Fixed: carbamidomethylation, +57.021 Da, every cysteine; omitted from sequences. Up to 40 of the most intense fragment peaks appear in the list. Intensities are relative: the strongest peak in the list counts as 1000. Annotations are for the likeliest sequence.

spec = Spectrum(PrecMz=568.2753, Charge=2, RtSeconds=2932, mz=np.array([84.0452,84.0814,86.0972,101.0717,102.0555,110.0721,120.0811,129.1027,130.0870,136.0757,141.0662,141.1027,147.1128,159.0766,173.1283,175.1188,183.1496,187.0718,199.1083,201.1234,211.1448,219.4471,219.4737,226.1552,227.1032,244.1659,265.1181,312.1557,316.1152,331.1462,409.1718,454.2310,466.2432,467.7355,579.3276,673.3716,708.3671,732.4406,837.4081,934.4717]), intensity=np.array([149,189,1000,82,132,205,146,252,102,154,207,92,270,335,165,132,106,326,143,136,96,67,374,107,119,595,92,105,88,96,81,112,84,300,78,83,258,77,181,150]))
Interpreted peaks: [(147.1128, "y1 +K"), (244.1659, "y2 +P"), (673.3716, "y6"), (187.0718, "b2 +GE"), (316.1152, "b3 +E"), (129.1027, "y1-H2O"), (130.0870, "y1-NH3"), (226.1552, "y2-H2O"), (466.2432, "y8-H2O^2"), (159.0766, "a2"), (331.1462, "internal MQA"), (84.0452, "immonium E-H2O"), (84.0814, "immonium K-NH3"), (101.0717, "immonium Q"), (102.0555, "immonium E"), (120.0811, "immonium F")]
Leading candidate: GEEFMQAVPK
Posterior probability: 99%
Chemical formula: C50H78N12O16S
Explained intensity: 41%
Source protein: BcDNA.GH02220 (OXA1L, Q9Y171)
Precursor neutral mass: 1134.536 Da
Order not shown by the fragments: G1-E2, M5-V8

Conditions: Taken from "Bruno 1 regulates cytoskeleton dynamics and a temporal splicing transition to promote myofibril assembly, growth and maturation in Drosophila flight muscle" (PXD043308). Sample origin: Drosophila melanogaster. Sample details: material: flight muscle. The proteins were cleaved with trypsin. Instrument: Q Exactive HF (fragmentation by HCD).